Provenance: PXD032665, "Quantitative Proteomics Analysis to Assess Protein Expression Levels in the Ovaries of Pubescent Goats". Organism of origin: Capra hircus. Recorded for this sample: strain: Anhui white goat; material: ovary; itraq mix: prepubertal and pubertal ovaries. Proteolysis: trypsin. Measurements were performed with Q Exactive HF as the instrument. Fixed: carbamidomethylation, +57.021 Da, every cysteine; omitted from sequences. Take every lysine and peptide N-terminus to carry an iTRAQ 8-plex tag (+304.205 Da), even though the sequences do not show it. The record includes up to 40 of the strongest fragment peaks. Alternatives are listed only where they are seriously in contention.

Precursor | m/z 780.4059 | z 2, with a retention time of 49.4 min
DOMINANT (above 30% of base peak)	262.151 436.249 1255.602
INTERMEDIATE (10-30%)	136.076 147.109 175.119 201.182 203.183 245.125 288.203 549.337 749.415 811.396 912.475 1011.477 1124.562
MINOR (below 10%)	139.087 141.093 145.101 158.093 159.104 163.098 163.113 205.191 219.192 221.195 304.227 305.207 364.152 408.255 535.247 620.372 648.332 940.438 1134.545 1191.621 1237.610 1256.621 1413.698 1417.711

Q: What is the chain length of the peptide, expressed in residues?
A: It contains 11 residues.

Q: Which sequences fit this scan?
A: MLAEYLASDSR (0.99)

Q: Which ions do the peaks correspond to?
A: 136.076 -> Y immonium, 158.093 -> y1-NH3, 175.119 -> y1, 245.125 -> y2-NH3, 262.151 -> y2, 364.152 -> internal AEY, 408.255 -> a1, 436.249 -> b1, 535.247 -> y5, 549.337 -> b2, 620.372 -> b3, 648.332 -> y6, 749.415 -> b4, 811.396 -> y7, 912.475 -> b5, 940.438 -> y8, 1011.477 -> y9, 1124.562 -> y10

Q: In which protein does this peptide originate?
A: Coatomer subunit epsilon (A0A8C2NSJ4), residues 339 to 349 (shared; other genes: 4).

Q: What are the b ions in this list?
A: b1, b2, b3, b4 and b5.

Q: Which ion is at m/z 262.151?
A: The peak at m/z 262.151 is the ion y2, which here means the last 2 residues (SR), charge 1+.